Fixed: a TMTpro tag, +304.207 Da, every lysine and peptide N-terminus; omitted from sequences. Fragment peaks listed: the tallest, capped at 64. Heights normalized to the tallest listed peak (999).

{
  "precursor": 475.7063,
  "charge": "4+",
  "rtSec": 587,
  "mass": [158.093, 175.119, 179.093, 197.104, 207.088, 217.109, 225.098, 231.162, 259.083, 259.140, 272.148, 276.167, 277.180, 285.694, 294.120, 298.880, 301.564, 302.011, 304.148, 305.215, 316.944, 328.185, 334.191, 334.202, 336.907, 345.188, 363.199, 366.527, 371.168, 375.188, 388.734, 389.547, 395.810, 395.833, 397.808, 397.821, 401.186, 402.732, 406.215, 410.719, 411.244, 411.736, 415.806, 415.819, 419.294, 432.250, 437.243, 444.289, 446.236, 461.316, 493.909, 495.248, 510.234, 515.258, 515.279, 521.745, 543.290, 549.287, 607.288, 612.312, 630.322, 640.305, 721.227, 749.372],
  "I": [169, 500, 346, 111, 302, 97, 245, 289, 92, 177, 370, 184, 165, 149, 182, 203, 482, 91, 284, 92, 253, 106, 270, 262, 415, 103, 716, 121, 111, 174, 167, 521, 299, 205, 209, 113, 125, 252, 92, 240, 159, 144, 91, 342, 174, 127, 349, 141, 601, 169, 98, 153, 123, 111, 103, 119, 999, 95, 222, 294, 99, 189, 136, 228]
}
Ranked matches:
  RHS[Phospho]HSHS[Phospho]PM[Oxidation]STR - 0.70
  RHSHS[Phospho]HS[Phospho]PM[Oxidation]STR - 0.15
  RHS[Phospho]HS[Phospho]HSPM[Oxidation]STR - 0.15
Protein: Transformer-2 protein homolog beta (Tra2b, P62996); Protein's organism: Mus musculus
Fragment ions for the first candidate: 543.290 is y5-64; 363.199 is y3; 446.236 is y4-64; 175.119 is y1; 272.148 is y5-64(2+); 231.162 is b1(2+); 304.148 is y5(2+); 334.202 is b3-98(2+); 402.732 is b4-98(2+); 607.288 is y5; 276.167 is y2; 259.140 is y2-17; 461.316 is b1; 158.093 is y1-17; 510.234 is y4; 345.188 is y3-18; 305.215 is tag ion

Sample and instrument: The sample is from Mus musculus. The sample: material: brain. The digestion used trypsin. Measured on Q Exactive HF (HCD).